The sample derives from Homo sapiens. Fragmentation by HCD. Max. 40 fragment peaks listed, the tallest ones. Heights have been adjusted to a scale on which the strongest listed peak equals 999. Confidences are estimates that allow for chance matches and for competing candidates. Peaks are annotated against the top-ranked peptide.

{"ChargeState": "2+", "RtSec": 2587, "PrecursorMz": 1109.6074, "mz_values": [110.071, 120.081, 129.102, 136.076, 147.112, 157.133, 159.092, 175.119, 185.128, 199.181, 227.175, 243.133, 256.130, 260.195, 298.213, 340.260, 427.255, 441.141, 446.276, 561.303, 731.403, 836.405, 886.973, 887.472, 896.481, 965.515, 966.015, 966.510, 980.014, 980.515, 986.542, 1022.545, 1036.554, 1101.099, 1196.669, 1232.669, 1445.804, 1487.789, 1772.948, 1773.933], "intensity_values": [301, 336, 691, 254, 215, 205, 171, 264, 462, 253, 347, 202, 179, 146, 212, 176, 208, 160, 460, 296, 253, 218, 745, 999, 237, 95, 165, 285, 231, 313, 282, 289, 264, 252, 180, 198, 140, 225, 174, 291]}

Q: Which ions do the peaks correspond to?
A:
mz,ion
147.112,y1
260.195,y2
446.276,y3
561.303,y4
731.403,y6
965.515,y8
1022.545,y9
1232.669,y11
1445.804,y13
896.481,y16^2+
185.128,b2
298.213,b3
427.255,b4
986.542,b9
1196.669,b11
1487.789,b14
1772.948,b17
886.973,b17^2+
980.014,b18^2+
1036.554,b19^2+
129.102,y1-H2O
1773.933,y16-H2O
887.472,y16-H2O^2+
157.133,a2
1101.099,precursor-NH3^2+
199.181,LL-CO internal
227.175,LL internal
243.133,LE internal
110.071,imm(H)
120.081,imm(F)
159.092,imm(W)
980.515,b18^2+ iso1

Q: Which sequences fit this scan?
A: ALLEFAQGRPLGPHGLDWLK - 99%